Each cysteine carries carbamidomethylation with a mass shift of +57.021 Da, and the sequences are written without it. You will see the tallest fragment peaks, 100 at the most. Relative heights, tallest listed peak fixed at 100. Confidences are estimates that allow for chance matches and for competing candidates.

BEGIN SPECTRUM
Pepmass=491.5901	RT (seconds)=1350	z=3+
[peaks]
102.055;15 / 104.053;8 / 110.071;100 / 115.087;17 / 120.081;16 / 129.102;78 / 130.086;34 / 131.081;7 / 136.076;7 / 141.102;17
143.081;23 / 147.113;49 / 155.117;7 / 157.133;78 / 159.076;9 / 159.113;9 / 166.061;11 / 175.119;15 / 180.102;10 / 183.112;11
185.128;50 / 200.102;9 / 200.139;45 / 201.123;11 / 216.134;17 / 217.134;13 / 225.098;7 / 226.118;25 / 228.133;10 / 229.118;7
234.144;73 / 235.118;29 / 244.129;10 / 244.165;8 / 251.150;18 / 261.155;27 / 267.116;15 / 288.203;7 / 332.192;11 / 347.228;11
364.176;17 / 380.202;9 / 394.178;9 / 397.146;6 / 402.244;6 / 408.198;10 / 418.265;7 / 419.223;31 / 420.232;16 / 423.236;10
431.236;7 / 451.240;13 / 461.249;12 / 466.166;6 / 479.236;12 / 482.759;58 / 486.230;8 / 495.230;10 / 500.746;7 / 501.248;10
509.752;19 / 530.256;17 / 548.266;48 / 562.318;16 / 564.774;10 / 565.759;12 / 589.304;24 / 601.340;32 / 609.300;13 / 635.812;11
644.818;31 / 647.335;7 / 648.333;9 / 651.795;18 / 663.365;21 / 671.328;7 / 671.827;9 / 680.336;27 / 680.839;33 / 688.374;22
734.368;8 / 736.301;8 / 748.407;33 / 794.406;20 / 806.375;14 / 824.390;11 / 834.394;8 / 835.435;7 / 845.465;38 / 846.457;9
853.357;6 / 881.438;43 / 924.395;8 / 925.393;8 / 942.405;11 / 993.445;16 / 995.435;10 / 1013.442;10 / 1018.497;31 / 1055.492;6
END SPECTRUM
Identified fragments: [(147.113, "y_1 +K"), (234.144, "y_2 +S"), (347.228, "y_3 +I"), (418.265, "y_4 +A"), (562.318, "y_6 +GS"), (663.365, "y_7 +T"), (794.406, "y_8 +M"), (881.438, "y_9 +S"), (1018.497, "y_10 +H"), (509.752, "y_10^2"), (609.300, "y_12^2 +AQ"), (644.818, "y_13^2 +A"), (680.336, "y_14^2 +A"), (185.128, "b_2 +IA"), (1055.492, "b_11"), (129.102, "y_1-H2O"), (130.086, "y_1-NH3"), (216.134, "y_2-H2O"), (201.123, "y_4-NH3^2"), (500.746, "y_10-H2O^2"), (564.774, "y_11-H2O^2"), (635.812, "y_13-H2O^2"), (671.328, "y_14-H2O^2"), (671.827, "y_14-NH3^2"), (157.133, "a_2"), (408.198, "internal AAQH"), (104.053, "immonium M"), (110.071, "immonium H"), (680.839, "y_14^2+i")]
Best candidate: IAAAQHSMTGSAISK
Probability: 99%
Mods: none; Formula: C61H105N19O21S; Mass error: +2.1 ppm; Backbone bonds with an ion: 12 of 14; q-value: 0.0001; Observed mass: 1471.748 Da; Residues whose order the peaks leave open: A4-Q5, G10-S11
Probable co-eluting peptide: NIIHGSDSVESANK (3+), giving b_2 228.133, y_2 261.155, y_3 332.192, y_4 419.223, y_5 548.266, y_6 647.335, y_7 734.368, b_8 824.390, y_10 993.445

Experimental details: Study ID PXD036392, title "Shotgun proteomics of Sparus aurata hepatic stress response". Organism(s): Sparus aurata. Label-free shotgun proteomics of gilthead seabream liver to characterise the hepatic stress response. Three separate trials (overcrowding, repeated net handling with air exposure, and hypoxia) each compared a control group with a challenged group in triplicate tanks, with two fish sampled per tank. Experimental condition: material: liver; trial: net handling; time: 45 days. Digested with trypsin. Run on Q Exactive.